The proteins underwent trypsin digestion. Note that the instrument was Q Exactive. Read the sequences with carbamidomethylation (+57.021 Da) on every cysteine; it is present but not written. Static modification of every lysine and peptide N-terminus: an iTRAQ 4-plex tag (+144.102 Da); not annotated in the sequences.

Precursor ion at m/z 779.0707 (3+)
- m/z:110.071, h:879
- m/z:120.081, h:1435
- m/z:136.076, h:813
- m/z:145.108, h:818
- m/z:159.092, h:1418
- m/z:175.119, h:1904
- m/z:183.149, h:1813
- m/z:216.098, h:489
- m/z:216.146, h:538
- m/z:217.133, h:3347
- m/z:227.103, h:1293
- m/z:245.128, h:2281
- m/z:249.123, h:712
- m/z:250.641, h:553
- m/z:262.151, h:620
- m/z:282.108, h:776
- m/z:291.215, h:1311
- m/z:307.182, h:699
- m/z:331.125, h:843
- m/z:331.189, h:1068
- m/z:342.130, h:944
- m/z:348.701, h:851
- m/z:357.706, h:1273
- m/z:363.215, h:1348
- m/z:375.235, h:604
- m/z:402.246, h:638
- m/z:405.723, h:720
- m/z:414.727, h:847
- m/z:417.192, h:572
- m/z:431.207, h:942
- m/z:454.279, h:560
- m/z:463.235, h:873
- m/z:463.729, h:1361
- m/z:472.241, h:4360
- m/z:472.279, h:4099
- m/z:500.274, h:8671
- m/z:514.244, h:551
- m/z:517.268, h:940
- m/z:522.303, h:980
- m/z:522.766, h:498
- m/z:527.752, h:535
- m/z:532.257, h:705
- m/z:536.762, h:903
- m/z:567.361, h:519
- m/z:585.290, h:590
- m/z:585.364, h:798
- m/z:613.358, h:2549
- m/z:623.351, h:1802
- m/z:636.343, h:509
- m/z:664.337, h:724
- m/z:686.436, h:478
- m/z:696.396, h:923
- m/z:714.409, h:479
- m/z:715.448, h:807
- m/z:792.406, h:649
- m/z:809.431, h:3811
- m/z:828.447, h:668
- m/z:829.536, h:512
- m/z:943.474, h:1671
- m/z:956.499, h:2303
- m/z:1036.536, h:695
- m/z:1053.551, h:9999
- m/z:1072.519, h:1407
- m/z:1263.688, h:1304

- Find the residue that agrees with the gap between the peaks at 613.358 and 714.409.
  Here the gap is 101.051, a match for threonine (T) with its residue mass of 101.048.

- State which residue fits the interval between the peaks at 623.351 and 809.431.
  Between the peaks lies a gap of 186.080, matching tryptophan (W), for which the residue mass is 186.079.

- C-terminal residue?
  Residue: arginine (R).

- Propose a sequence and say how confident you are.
  AFHITNDEPIPFWTFLSR
Confidence: 0.99
Alternative assignments: none

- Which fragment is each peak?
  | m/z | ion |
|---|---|
| 110.071 | immonium H |
| 120.081 | immonium F |
| 145.108 | cleaved tag |
| 159.092 | immonium W |
| 175.119 | y_1 |
| 216.098 | internal-TN |
| 216.146 | b_1 |
| 217.133 | internal-PF-CO |
| 227.103 | internal-EP |
| 245.128 | internal-PF |
| 249.123 | internal-TF |
| 250.641 | b_3++ |
| 262.151 | y_2 |
| 307.182 | b_4++ |
| 331.125 | internal-TND |
| 342.130 | internal-DEP |
| 348.701 | b_5-H2O++ |
| 357.706 | b_5++ |
| 363.215 | b_2 |
| 375.235 | y_3 |
| 405.723 | b_6-H2O++ |
| 414.727 | b_6++ |
| 431.207 | internal-PFW |
| 463.235 | b_7-H2O++ |
| 463.729 | b_7-NH3++ |
| 472.241 | b_7++ |
| 472.279 | a_3 |
| 500.274 | b_3 |
| 522.303 | y_4 |
| 527.752 | b_8-H2O++ |
| 532.257 | internal-PFWT |
| 536.762 | b_8++ |
| 585.290 | b_9++ |
| 585.364 | a_4 |
| 613.358 | b_4 |
| 623.351 | y_5 |
| 696.396 | b_5-H2O |
| 714.409 | b_5 |
| 792.406 | y_6-NH3 |
| 809.431 | y_6 |
| 828.447 | b_6 |
| 943.474 | b_7 |
| 956.499 | y_7 |
| 1053.551 | y_8 |
| 1072.519 | b_8 |
| 1263.688 | y_10 |